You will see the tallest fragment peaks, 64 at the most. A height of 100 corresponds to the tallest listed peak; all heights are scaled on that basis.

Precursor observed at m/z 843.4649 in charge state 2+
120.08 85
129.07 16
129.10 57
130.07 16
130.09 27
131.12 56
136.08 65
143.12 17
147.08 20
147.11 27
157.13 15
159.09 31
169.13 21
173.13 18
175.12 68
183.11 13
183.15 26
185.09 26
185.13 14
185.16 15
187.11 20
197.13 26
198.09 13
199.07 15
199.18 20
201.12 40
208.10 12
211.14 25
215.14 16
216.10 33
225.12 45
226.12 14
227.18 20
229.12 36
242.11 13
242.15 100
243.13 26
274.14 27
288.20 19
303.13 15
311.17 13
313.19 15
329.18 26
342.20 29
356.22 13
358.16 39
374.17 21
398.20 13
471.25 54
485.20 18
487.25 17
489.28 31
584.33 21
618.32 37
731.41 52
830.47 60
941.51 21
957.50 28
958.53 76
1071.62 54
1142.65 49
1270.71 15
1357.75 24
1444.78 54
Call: LQSSQALQVLENSLR
Chance of being right: 99%
Calculated mass: 1684.9108 Da; Precursor mass error: +2.6 ppm; Precursor neutral mass: 1684.915 Da; Peptide ends: one end was not made by the enzyme
Peak labels: 242.15 b2 | 958.53 y8 | 175.12 y1 | 830.47 y7 | 1444.78 y13 | 1071.62 y9 | 731.41 y6 | 1142.65 y10 | 225.12 b2-NH3 | 618.32 y5 | 489.28 y4 | 342.20 int. VLE | 329.18 b3 | 1357.75 y12 | 374.17 int. SSQA | 941.51 y8-NH3 | 288.20 y2 | 1270.71 y11 | 313.19 int. QAL | 303.13 int. QSS | 398.20 b4-H2O | 311.17 b3-H2O

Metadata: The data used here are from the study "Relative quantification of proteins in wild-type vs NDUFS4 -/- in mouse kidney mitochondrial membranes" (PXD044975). The sample was sourced from Mus musculus. Conditions of this sample: material: kidney mitochondrial membranes; genotype: wild type; health: healthy; time: age 4-5 weeks. Digest: trypsin. Run on Q Exactive HF, fragmented with HCD.